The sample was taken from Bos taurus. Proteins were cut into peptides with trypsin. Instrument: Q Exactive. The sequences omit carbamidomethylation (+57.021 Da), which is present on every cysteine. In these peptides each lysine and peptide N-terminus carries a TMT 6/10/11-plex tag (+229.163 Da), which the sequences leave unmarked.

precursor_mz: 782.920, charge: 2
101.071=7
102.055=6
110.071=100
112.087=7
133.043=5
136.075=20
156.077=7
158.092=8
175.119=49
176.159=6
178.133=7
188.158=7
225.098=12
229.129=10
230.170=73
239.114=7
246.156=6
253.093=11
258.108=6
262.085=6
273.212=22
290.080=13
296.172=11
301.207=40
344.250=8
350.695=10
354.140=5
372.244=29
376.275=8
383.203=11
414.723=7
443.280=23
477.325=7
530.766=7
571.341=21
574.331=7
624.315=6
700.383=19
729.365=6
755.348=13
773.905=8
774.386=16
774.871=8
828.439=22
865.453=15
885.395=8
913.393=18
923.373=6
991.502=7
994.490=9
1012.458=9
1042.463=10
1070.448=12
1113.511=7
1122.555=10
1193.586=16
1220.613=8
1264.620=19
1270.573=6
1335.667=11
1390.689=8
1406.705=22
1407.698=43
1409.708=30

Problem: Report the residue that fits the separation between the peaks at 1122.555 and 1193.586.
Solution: The interval measures 71.031 and matches alanine (A), residue mass 71.037.

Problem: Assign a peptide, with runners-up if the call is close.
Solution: AAAQEQYSAAVAR
Estimated probability: 0.99

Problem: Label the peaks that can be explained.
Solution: 101.071 = Q immonium | 102.055 = E immonium | 112.087 = R-17 immonium | 136.075 = Y immonium | 158.092 = y1-17 | 175.119 = y1 | 229.129 = y2-17 | 230.170 = intact tag | 246.156 = y2 | 258.108 = int QE | 273.212 = a1 | 301.207 = b1 | 344.250 = a2 | 372.244 = b2 | 443.280 = b3 | 571.341 = b4 | 574.331 = y6 | 700.383 = b5 | 773.905 = parent-18^2 | 828.439 = b6 | 865.453 = y8 | 991.502 = b7 | 994.490 = y9 | 1122.555 = y10 | 1193.586 = y11 | 1220.613 = b10 | 1264.620 = y12